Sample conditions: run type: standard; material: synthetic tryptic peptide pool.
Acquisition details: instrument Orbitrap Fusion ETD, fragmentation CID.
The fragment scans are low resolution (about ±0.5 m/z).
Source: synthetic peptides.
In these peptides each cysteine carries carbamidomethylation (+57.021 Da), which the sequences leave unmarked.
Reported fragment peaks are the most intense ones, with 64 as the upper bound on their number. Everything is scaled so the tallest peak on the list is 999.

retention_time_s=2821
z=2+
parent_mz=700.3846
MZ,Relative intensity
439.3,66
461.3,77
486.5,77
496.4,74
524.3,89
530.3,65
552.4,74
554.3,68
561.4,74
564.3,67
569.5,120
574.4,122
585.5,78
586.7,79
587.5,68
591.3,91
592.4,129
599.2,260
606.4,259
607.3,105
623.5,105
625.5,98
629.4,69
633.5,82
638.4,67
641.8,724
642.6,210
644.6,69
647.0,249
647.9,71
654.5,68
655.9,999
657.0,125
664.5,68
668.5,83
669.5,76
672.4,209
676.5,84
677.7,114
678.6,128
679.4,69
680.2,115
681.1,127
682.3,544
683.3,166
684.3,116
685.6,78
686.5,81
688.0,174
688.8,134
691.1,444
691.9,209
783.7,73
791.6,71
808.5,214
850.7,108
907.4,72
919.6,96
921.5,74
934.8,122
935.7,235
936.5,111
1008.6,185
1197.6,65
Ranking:
- YDISIQQLHLVA [99%]
Modifications: none; Chemical formula: C64H102N16O19; Mass error: +2.8 ppm; Bonds covered: 7 of 11; Observed mass: 1398.755 Da; Specificity: one end was not made by the enzyme
Explained peaks: 439.3 is y4, 552.4 is y5, 561.4 is y10++, 564.3 is a5, 574.4 is b5-H2O, 592.4 is b5, 655.9 is b11++, 691.1 is precursor-H2O++, 791.6 is y7-NH3, 808.5 is y7, 921.5 is y8, 1008.6 is y9